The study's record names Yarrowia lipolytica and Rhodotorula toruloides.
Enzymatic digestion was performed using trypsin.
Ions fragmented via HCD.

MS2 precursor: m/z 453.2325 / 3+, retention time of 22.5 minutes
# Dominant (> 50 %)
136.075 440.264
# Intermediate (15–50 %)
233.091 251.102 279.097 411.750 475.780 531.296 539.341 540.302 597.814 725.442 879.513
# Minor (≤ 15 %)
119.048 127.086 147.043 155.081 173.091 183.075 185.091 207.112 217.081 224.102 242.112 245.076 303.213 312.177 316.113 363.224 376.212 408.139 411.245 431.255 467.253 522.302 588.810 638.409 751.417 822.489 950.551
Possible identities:
#1 YDEAGPSVVHRK: 99%
PTMs: none | Precursor mass error: -2.2 ppm | Matched intensity: 80% | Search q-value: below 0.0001 | Specificity: one end was not made by the enzyme | Order not shown by the fragments: V9-H10, R11-K12
Fragment annotation: 303.213: y2 +RK, 539.341: y4 +VH, 638.409: y5 +V, 725.442: y6 +S, 363.224: y6²⁺, 822.489: y7 +P, 411.750: y7²⁺, 879.513: y8 +G, 950.551: y9 +A, 475.780: y9²⁺, 540.302: y10²⁺ +E, 597.814: y11²⁺ +D, 279.097: b2 +YD, 408.139: b3 +E, 431.255: y8-H2O²⁺, 531.296: y10-H2O²⁺, 588.810: y11-H2O²⁺, 251.102: a2, 127.086: internal-GP-CO, 155.081: internal-GP, 185.091: internal-PS, 217.081: internal-DE-CO, 224.102: internal-GPS-H2O, 242.112: internal-GPS, 245.076: internal-DE, 316.113: internal-DEA, 136.075: imm(Y)